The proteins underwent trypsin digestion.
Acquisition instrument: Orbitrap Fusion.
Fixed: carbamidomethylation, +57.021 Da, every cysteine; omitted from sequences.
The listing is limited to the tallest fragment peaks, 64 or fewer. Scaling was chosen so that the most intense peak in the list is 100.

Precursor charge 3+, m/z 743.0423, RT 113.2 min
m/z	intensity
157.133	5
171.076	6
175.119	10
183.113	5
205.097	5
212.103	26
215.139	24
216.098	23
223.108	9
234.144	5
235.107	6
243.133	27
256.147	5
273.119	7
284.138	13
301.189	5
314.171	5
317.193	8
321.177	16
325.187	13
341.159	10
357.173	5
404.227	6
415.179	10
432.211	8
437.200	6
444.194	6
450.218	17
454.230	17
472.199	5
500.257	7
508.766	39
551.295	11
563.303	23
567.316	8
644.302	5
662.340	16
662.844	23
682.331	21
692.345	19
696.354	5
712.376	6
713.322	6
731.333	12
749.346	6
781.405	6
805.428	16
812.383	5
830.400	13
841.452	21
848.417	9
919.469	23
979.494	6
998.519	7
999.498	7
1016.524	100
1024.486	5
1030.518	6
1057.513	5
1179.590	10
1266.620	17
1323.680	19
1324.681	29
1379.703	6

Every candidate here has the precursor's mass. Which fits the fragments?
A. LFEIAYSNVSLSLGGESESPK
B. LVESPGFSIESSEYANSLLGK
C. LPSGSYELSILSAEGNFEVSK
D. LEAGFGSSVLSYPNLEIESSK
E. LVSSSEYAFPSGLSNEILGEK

Option D.

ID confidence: secure, 99%
Annotated peaks: 234.14 = y2 | 321.18 = y3 | 450.22 = y4 | 563.30 = y5 | 692.35 = y6 | 805.43 = y7 | 919.47 = y8 | 1016.52 = y9 | 508.77 = y9(2+) | 1179.59 = y10 | 1266.62 = y11 | 1379.70 = y12 | 1057.51 = y20(2+) | 243.13 = b2 | 314.17 = b3 | 749.35 = b8 | 848.42 = b9 | 432.21 = y4-H2O | 998.52 = y9-H2O | 999.50 = y9-NH3 | 644.30 = b7-H2O | 731.33 = b8-H2O | 830.40 = b9-H2O | 1030.52 = b11-H2O | 215.14 = a2 | 205.10 = internal-GF | 212.10 = internal-PN | 325.19 = internal-PNL | 454.23 = internal-PNLE | 567.32 = internal-PNLEI | 696.35 = internal-PNLEIE